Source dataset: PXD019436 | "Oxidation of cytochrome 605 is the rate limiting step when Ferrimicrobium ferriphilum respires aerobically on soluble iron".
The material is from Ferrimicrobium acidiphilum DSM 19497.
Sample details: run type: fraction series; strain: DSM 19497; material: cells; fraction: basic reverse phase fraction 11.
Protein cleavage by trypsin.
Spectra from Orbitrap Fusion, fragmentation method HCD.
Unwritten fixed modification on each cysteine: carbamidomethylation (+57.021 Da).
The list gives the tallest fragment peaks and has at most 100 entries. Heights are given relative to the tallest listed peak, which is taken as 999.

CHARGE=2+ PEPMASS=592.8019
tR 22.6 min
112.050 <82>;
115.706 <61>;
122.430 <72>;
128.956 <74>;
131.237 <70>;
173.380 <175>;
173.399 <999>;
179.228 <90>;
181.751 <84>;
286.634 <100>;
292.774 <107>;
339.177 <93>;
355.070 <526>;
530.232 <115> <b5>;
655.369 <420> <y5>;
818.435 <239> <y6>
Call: GATHYPFVHR
Certainty: possible, 60%
Other candidates: another sequence or form, possible, 40%